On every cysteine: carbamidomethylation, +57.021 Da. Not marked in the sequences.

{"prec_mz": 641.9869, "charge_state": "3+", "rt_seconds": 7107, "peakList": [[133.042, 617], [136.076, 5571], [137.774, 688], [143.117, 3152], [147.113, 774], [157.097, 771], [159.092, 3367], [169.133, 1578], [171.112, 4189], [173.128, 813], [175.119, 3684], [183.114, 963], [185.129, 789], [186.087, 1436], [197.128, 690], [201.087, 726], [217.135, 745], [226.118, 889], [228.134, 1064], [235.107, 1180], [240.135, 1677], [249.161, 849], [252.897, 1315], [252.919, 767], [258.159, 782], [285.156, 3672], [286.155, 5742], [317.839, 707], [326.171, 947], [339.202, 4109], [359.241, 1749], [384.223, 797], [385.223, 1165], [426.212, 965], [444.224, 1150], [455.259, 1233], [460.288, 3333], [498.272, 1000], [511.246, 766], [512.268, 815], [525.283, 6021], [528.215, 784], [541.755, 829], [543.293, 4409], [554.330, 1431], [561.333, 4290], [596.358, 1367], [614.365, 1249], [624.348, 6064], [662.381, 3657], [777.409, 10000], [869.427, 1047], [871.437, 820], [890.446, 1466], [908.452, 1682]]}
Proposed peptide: AVVGQVAEDFMDTTTALR
Conf.: secure, 99%
Alternative assignments: none close
Mods: none | Elemental formula: C82H134N22O29S | Monoisotopic mass: 1922.9408 Da | Mass error: -1.0 ppm | Explained intensity: 40% | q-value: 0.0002 | Source protein: Vinculin (NEMVEDRAFT_v1g245872, A7SKI3) | Residues: 479-496 | Precursor neutral mass: 1922.939 Da
Identified fragments: 143.117 = a2+, 171.112 = b2+, 175.119 = y1+, 285.156 = int(VGQ), 359.241 = y3+, 384.223 = int(VVGQ), 455.259 = b5+, 460.288 = y4+, 554.330 = b6+, 561.333 = y5+, 662.381 = y6+, 777.409 = y7+, 869.427 = b9+, 890.446 = y8-H2O+, 908.452 = y8+

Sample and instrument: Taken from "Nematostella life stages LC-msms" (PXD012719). The sample was sourced from Nematostella vectensis. Protease used: trypsin. Instrument and fragmentation method: Q Exactive, HCD.